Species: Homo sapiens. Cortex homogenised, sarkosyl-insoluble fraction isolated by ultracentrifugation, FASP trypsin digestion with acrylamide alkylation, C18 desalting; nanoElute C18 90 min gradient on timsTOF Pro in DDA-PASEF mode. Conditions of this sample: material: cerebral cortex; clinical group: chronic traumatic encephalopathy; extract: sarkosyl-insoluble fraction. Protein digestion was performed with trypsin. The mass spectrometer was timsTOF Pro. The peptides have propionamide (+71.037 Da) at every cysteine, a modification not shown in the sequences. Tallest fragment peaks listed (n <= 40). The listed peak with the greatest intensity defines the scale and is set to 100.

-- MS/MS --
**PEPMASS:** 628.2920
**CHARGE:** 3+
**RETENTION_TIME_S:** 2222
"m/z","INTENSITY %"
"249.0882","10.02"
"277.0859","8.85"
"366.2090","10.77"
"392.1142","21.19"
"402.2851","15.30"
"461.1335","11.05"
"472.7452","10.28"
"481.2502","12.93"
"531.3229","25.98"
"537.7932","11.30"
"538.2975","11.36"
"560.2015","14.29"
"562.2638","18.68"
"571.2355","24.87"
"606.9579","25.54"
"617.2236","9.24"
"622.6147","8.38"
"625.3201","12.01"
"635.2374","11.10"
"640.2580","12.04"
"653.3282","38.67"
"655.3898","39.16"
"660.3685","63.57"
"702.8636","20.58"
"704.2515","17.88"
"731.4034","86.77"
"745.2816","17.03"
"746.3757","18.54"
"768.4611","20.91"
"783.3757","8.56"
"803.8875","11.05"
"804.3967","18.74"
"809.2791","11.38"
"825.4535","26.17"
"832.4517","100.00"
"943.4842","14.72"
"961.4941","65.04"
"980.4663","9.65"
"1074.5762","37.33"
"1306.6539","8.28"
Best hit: M[Oxidation]EDSVGCLETAEEVKR, 99%
Chemical formula: C75H127N21O31S2; Theoretical neutral mass: 1881.8448 Da; Precursor error: +5.0 ppm; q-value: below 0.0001; From protein: Myosin-9 (MYH9, P35579); Position in protein: 1373-1388; Taxon: Homo sapiens; Precursor neutral mass: 1881.854 Da; Residues the ladder does not order: M1-E2, V14-R16
Fragment annotation:
  402.2851 y(3)
  531.3229 y(4)
  660.3685 y(5)
  731.4034 y(6)
  366.2090 y(6)++
  832.4517 y(7)
  961.4941 y(8)
  481.2502 y(8)++
  1074.5762 y(9)
  537.7932 y(9)++
  653.3282 y(11)++
  702.8636 y(12)++
  746.3757 y(13)++
  803.8875 y(14)++
  277.0859 b(2)
  392.1142 b(3)
  635.2374 b(6)
  809.2791 b(7)
  943.4842 y(8)-H2O
  472.7452 y(8)-NH3++
  461.1335 b(4)-H2O
  560.2015 b(5)-H2O
  571.2355 b(6)-CH4SO
  617.2236 b(6)-H2O
  745.2816 b(7)-CH4SO
  249.0882 a(2)
  606.9579 p-CH4SO+++
  622.6147 p-NH3+++
  538.2975 y(9)++ isotope